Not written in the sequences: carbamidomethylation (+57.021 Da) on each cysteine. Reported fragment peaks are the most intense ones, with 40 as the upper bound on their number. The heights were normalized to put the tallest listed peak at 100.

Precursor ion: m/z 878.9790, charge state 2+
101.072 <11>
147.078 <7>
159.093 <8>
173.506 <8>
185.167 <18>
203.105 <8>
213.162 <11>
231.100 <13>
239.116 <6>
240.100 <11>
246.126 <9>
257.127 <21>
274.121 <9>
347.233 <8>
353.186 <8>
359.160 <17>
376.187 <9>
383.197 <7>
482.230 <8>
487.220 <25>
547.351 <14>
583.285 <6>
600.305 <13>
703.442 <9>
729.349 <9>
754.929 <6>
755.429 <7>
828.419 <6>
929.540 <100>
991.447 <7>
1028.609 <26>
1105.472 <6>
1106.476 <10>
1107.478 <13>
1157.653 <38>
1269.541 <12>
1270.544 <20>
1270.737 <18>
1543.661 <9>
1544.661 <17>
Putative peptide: TEQQIEVPEGVTVSIK
ID confidence: 99%
Other possibilities: none in contention
Mods: none; Molecular formula: C76H129N19O28; Theoretical neutral mass: 1755.9254 Da; Error: +10.2 ppm; Intensity explained: 63%; Bond coverage: 9 of 15; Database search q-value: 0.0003; Peptide ends: one end was not made by the enzyme
Ions assigned: [(101.072, "Q immonium"), (203.105, "a2"), (231.100, "b2"), (257.127, "QQ internal"), (347.233, "y3"), (359.160, "b3"), (383.197, "VPEG internal"), (487.220, "b4"), (547.351, "y5"), (600.305, "b5"), (703.442, "y7"), (729.349, "b6"), (754.929, "y14-H2O++"), (755.429, "y14-H2O++ M+1"), (828.419, "b7"), (929.540, "y9"), (1028.609, "y10"), (1157.653, "y11"), (1270.737, "y12")]

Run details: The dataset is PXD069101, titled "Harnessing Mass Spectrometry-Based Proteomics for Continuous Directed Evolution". Sample species: Saccharomyces cerevisiae. The protease here was trypsin. Acquired with HCD fragmentation.